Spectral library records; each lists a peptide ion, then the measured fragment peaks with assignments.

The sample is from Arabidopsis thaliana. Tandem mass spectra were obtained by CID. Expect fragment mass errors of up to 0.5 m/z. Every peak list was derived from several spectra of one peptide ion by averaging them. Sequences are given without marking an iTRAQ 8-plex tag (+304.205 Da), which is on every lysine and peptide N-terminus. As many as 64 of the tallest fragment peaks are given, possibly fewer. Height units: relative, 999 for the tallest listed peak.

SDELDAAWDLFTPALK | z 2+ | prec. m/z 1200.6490
451.4 317 y1
507.3 361 b2
564.6 108 y2
636.4 87 b3
732.4 863 y4
733.5 200
749.3 134
833.7 445 y5
834.7 146 y5 13C
863.5 101
864.5 999 b5
865.6 330 b5 13C
912.6 83
935.4 336 b6
936.5 110 b6 13C
980.7 250 y6
981.7 103 y6 13C
1005.8 93
1006.6 470 b7
1007.6 227 b7 13C
1025.7 262
1026.6 94
1075.7 85 y7-H2O
1093.7 610 y7
1094.6 277 y7 13C
1148.5 74
1164.6 83
1165.5 85
1169.6 88
1182.6 142
1183.3 127
1307.7 825 b9
1308.7 379 b9 13C
1374.9 262
1376.0 226
1376.9 73
1394.9 275 y9
1395.8 192 y9 13C
1420.6 320 b10
1421.8 167 b10 13C
1466.0 131 y10
1467.0 84 y10 13C
1536.9 518 y11
1537.8 412 y11 13C
1538.9 127
1567.8 497 b11
1568.8 267 b11 13C
1624.9 102
1625.9 85
1650.8 598 b12-H2O
1651.9 420
1652.9 183
1668.2 110
1668.9 323 b12
1669.8 173 b12 13C
1765.0 75 y13
1876.9 74 y14-NH3
1894.1 142 y14
1895.1 132 y14 13C
1931.9 75 b15-H2O
1950.1 298 b15
1951.0 221 b15 13C
1982.7 90
1983.7 81
Confidence: 0.99